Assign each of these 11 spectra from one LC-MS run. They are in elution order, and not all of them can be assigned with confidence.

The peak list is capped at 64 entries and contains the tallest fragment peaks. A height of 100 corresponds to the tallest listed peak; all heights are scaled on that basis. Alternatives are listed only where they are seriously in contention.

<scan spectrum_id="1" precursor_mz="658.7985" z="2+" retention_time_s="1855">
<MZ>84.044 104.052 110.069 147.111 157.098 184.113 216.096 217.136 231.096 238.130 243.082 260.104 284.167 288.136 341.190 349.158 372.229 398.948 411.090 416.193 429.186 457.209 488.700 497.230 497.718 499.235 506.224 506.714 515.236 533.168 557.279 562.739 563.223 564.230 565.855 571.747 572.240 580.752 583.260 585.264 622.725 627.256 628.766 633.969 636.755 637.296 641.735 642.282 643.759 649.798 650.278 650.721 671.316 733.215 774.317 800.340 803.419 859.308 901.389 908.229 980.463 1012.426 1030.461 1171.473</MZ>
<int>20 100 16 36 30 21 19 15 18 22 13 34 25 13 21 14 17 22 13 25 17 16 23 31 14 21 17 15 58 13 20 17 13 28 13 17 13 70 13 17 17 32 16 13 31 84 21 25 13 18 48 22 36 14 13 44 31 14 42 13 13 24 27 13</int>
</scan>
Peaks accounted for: 147.111 y1, 284.167 y2, 341.190 y3, 671.316 y6, 800.340 y7, 901.389 y8, 515.236 y9++, 580.752 y10++, 157.098 b1, 288.136 b2, 416.193 b3, 1012.426 y9-NH3, 506.224 y9-H2O++, 506.714 y9-NH3++, 571.747 y10-H2O++, 572.240 y10-NH3++, 499.235 b4-H2O, 649.798 precursor-H2O++, 650.278 precursor-NH3++, 216.096 int(NT), 231.096 int(TE), 260.104 int(MQ), 84.044 immonium E-H2O, 104.052 immonium M, 110.069 immonium H
Peptide call: [+43.0058]-LMQTEDNTGHK [good]
Theoretical neutral mass: 1315.5827 Da | Protein's organism: Haloferax mediterranei | Stretches of unproven order: D6-T8

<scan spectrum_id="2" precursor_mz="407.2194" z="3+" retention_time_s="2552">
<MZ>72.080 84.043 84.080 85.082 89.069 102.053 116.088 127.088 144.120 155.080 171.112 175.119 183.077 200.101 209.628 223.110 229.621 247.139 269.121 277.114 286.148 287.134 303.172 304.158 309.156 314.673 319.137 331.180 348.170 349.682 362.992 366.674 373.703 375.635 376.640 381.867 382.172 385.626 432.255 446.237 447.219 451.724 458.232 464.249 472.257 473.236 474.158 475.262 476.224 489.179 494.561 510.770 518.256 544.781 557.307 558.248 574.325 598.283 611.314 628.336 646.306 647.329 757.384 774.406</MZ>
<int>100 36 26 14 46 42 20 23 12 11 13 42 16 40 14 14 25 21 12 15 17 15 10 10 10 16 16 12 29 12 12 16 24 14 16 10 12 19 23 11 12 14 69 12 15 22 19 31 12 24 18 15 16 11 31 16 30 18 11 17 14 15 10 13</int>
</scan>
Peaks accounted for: 175.119 y1, 304.158 y2, 475.262 y3, 574.325 y4, 774.406 y6, 510.770 y8++, 200.101 b2, 446.237 b4, 646.306 b6, 286.148 y2-H2O, 287.134 y2-NH3, 458.232 y3-NH3, 229.621 y3-NH3++, 557.307 y4-NH3, 628.336 y5-NH3, 314.673 y5-NH3++, 757.384 y6-NH3, 183.077 b2-NH3, 558.248 b5-NH3, 447.219 int(FVEA), 72.080 immonium V, 84.043 immonium E-H2O, 102.053 immonium E
Peptide call: AQFVEAVK[+43.0058]ER [good]
Theoretical neutral mass: 1218.6357 Da | Protein's organism: Haloferax mediterranei | Stretches of unproven order: A1-Q2, F3-V4, E5-A6

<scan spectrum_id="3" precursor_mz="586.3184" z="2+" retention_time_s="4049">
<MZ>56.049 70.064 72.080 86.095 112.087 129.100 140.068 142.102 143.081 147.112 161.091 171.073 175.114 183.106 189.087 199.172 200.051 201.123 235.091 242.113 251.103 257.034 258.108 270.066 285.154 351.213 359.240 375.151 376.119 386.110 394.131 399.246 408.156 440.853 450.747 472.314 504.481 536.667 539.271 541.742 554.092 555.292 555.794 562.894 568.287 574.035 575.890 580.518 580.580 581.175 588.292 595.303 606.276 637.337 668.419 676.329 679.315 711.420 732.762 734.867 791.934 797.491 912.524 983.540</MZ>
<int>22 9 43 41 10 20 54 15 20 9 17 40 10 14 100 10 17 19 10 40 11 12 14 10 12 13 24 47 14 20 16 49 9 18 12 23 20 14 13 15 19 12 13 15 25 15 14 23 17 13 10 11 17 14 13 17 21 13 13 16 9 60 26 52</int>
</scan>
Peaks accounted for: 359.240 y3, 797.491 y7, 399.246 y7++, 912.524 y8, 983.540 y9, 189.087 b2, 375.151 b4, 171.073 b2-H2O, 242.113 b3-H2O, 161.091 a2, 70.064 immonium P, 86.095 immonium L/I, 112.087 immonium R-NH3
Peptide call: TSADPLDIAIR [tentative]

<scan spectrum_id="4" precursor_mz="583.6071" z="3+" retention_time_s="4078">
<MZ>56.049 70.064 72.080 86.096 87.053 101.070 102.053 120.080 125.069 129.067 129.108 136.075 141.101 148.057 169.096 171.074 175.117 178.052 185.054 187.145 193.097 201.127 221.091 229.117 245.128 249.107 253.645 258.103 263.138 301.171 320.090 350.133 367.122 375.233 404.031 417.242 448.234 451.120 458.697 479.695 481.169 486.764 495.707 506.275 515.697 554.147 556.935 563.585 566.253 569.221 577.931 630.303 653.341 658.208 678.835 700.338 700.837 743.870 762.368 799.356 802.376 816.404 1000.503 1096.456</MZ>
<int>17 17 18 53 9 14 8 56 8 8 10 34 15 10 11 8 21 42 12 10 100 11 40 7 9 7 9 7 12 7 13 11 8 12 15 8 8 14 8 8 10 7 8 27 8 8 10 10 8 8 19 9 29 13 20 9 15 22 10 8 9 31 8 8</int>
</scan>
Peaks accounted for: 175.117 y1, 375.233 y3, 506.275 y4, 253.645 y4++, 653.341 y5, 816.404 y6, 700.338 y11++, 221.091 b2, 350.133 b3, 1096.456 b9, 245.128 y4-NH3++, 193.097 a2, 577.931 precursor-NH3+++, 141.101 int(PA-CO), 169.096 int(PA), 70.064 immonium P, 72.080 immonium V, 120.080 immonium F, 136.075 immonium Y, 700.837 y11++ isotope
Peptide call: GYEPADK[+43.0058]EYFMTVR [fair]

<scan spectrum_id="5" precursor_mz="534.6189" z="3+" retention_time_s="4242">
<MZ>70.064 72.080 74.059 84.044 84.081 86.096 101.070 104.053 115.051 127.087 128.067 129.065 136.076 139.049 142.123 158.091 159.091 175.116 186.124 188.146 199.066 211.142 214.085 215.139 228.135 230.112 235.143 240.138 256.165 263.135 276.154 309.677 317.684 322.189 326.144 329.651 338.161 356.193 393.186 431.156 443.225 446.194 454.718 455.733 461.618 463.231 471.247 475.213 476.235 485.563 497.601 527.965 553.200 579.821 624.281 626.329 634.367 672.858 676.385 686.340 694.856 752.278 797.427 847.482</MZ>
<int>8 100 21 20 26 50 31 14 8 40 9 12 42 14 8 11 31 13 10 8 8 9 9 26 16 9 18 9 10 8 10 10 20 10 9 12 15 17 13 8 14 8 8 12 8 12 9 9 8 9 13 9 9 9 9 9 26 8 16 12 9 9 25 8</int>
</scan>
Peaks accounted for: none
Peptide call: no confident match

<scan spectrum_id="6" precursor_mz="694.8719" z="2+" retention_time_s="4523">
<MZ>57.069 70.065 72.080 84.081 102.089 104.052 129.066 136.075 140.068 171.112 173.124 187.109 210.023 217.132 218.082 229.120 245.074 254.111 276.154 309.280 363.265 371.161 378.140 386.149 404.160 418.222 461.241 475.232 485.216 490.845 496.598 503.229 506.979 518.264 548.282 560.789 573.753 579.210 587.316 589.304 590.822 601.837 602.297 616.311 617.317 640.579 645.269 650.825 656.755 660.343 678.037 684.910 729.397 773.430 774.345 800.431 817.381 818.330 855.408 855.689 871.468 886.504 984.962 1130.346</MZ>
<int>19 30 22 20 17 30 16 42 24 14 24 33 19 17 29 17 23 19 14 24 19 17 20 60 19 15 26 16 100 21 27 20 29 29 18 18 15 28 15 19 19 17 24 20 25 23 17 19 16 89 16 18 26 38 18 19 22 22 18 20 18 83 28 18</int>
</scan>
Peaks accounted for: 461.241 y4, 518.264 y5, 589.304 y6, 660.343 y7, 773.430 y8, 886.504 y9, 404.160 b3, 503.229 b4, 616.311 b5, 729.397 b6, 800.431 b7, 871.468 b8, 386.149 b3-H2O, 485.216 b4-H2O, 475.232 a4, 72.080 immonium V, 104.052 immonium M
Peptide call: [+43.0058]-MQTVILAAGQGTR [good]
Theoretical neutral mass: 1387.7242 Da | Protein's organism: Haloferax mediterranei | Stretches of unproven order: M1-T3, Q10-R13

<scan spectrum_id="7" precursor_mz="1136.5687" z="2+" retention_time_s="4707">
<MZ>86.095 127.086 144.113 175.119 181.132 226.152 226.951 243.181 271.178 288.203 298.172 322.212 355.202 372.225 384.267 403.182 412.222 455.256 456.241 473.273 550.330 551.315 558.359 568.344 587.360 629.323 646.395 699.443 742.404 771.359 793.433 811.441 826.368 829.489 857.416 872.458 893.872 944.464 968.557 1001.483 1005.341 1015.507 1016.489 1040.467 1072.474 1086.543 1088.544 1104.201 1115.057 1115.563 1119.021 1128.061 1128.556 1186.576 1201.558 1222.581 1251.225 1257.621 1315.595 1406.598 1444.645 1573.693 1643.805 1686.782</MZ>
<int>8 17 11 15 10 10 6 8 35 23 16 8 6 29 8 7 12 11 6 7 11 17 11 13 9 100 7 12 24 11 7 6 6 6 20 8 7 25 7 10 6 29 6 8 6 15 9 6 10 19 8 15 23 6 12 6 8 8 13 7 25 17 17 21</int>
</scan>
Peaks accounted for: 175.119 y1, 288.203 y2, 629.323 y5, 742.404 y6, 944.464 y8, 1015.507 y9, 1086.543 y10, 1201.558 y11, 1315.595 y12, 1444.645 y13, 1573.693 y14, 1686.782 y15, 1001.483 y18++, 271.178 b2, 372.225 b3, 473.273 b4, 699.443 b6, 1186.576 b10, 1257.621 b11, 1643.805 b15, 355.202 b3-NH3, 455.256 b4-H2O, 456.241 b4-NH3, 568.344 b5-H2O, 811.441 b7-NH3, 144.113 a1, 243.181 a2, 1128.061 precursor-NH3++, 86.095 immonium L/I, 1128.556 precursor-NH3++ isotope
Peptide call: K[+43.0058]VTTILEENDAASDLPEDLR [fair] / [+43.0058]-KVTTILEENDAASDLPEDLR [speculative]
Protein's organism: Haloferax mediterranei

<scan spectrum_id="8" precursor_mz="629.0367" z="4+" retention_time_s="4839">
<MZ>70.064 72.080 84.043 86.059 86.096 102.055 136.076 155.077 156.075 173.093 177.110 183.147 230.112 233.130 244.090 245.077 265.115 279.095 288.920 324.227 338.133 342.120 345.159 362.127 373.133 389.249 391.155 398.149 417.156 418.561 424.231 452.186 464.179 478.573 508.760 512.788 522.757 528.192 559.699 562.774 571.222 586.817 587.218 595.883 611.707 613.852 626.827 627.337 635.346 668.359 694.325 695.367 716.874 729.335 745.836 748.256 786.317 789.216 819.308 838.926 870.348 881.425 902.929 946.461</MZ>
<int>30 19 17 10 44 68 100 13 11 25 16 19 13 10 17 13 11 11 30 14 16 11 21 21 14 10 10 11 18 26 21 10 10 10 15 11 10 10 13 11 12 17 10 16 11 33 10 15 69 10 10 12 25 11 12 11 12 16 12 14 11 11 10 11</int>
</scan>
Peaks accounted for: 668.359 y5, 946.461 y7, 586.817 y9++, 635.346 y10++, 716.874 y11++, 838.926 y13++, 902.929 y15++, 173.093 b2, 417.156 b4, 626.827 y10-NH3++, 819.308 b8-H2O, 244.090 int(GAD), 324.227 int(PLI), 373.133 int(EGAD), 70.064 immonium P, 84.043 immonium E-H2O, 86.096 immonium L/I, 102.055 immonium E, 136.076 immonium Y
Peptide call: TAEDYEGADEYPLIFMQK[+43.0058]HGR [speculative]

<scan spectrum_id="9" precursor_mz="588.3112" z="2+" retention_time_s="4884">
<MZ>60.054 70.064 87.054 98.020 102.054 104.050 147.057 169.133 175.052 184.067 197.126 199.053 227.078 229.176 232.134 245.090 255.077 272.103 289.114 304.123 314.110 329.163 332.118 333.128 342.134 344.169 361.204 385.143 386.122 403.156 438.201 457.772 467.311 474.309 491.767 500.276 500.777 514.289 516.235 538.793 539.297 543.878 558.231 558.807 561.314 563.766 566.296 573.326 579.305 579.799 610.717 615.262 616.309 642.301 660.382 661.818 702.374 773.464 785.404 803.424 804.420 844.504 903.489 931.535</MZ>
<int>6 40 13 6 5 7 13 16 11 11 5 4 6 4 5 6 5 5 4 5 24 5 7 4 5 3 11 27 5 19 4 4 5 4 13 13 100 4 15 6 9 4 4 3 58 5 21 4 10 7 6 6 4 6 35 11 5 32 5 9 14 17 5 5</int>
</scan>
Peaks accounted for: 561.314 y4, 660.382 y5, 773.464 y6, 844.504 y7, 931.535 y8, 245.090 b2, 332.118 b3, 403.156 b4, 516.235 b5, 344.169 y2-NH3, 514.289 y9-H2O++, 227.078 b2-H2O, 314.110 b3-H2O, 385.143 b4-H2O, 304.123 a3, 579.305 precursor-H2O++, 579.799 precursor-NH3++, 87.054 immonium N
Peptide call: [+43.0058]-SNSAIVSLWR [good]
Theoretical neutral mass: 1174.6095 Da | Protein's organism: Haloferax mediterranei | Stretches of unproven order: S1-N2, S7-R10

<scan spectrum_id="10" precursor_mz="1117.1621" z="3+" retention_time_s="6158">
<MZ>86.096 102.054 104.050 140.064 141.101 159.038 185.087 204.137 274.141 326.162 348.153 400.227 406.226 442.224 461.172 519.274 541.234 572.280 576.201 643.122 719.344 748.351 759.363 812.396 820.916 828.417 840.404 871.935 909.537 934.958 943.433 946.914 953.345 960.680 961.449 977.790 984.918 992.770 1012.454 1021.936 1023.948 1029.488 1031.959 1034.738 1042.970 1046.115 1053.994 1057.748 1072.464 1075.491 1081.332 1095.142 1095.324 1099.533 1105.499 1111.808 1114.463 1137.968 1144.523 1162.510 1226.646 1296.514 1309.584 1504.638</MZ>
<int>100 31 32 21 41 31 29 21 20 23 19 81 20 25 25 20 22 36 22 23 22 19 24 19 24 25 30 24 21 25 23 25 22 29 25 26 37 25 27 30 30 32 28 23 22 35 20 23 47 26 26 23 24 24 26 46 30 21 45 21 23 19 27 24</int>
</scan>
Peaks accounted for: 400.227 y3, 572.280 y5, 719.344 y6, 961.449 y9, 1075.491 y10, 1162.510 y11, 1309.584 y12, 943.433 y9-H2O, 1144.523 y11-H2O, 86.096 immonium L/I, 102.054 immonium E, 104.050 immonium M
Peptide call: LTETGQQQESVQEAMMNIFSNGNAFGDPQR with a sodium ion in place of a proton (+21.982 Da); the site is not settled [tentative]

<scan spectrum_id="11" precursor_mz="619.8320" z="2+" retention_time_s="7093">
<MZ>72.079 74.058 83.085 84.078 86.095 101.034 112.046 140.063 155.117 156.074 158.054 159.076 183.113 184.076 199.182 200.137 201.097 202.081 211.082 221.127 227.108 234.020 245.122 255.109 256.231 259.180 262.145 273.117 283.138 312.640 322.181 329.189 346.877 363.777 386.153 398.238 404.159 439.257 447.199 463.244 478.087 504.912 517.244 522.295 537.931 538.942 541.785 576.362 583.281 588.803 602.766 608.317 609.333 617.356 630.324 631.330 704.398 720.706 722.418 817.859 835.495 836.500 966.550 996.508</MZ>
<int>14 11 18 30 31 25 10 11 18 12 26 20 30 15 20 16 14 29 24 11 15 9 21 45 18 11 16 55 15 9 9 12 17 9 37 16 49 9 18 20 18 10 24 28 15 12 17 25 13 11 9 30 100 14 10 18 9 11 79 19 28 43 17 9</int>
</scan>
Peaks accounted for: 322.181 y2, 522.295 y4, 609.333 y5, 722.418 y6, 835.495 y7, 966.550 y8, 101.034 b1, 202.081 b2, 273.117 b3, 404.159 b4, 517.244 b5, 630.324 b6, 704.398 y6-H2O, 255.109 b3-H2O, 386.153 b4-H2O, 245.122 a3, 74.058 immonium T, 86.095 immonium L/I
Peptide call: [+43.0058]-GTAMILSSLFR [good]
Theoretical neutral mass: 1237.6489 Da | Protein's organism: Haloferax mediterranei | Stretches of unproven order: S8-L9, F10-R11

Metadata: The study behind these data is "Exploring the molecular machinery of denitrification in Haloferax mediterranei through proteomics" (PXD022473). Derived from Haloferax mediterranei ATCC 33500. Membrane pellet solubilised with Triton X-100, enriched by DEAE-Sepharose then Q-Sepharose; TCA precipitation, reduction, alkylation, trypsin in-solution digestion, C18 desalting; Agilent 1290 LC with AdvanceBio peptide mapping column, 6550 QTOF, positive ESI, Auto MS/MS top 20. Experimental condition: strain: R-4 (ATCC 33500); material: membrane fraction (detergent micelles); genotype: wild type; treatment: anaerobic with 50 mM nitrate (denitrifying); time: 6 days anaerobic incubation; medium: 20% salt water with 0.5% yeast extract; extract: Triton X-100 solubilised membrane proteins; method: reversed-phase peptide LC, positive ESI QTOF, Auto MS/MS. Digested with trypsin. Fragmented by CID.